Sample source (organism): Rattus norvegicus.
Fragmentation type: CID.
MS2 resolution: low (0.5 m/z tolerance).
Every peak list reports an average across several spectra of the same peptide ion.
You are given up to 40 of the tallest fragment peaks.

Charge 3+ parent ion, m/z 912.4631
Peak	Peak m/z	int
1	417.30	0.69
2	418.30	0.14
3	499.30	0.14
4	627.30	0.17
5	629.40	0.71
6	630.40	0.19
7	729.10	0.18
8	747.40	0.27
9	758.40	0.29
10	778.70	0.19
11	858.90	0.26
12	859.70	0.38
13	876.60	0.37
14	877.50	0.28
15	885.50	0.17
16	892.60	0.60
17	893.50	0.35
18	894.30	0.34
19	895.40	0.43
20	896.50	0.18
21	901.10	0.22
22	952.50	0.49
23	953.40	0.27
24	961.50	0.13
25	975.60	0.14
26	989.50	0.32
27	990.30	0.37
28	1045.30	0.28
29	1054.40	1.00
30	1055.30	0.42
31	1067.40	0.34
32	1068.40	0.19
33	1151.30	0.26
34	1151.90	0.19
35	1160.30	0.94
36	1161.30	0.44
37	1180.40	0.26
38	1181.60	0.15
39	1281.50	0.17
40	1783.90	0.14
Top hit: RDVQKPYVVELEVLDGHEPDGGQR, 90%
Elemental formula: C118H187N35O40
Matched intensity: 66%
Protein: Acyl-coenzyme A thioesterase 2, mitochondrial (Acot2, O55171)
Location: 137-160
Species: Rattus norvegicus
Order taken from the database: R1-Q4, P6-E12, P19-D20, G21-R24
Interpreted peaks: 417.30 = y4, 629.40 = y6, 758.40 = y7, 895.40 = y8, 952.50 = y9, 1067.40 = y10, 499.30 = b4, 627.30 = b5, 729.10 = b12^2, 778.70 = b13^2, 1783.90 = b15, 892.60 = b15^2, 989.50 = b17^2, 1054.40 = b18^2, 1160.30 = b20^2, 1045.30 = b18-H2O^2, 1151.30 = b20-H2O^2, 1180.40 = y11 or b21-NH3^2, 1281.50 = b23^2 or y23-H2O^2, 418.30 = y4 M+1, 630.40 = y6 M+1, 896.50 = y8 M+1, 953.40 = y9 M+1, 1068.40 = y10 M+1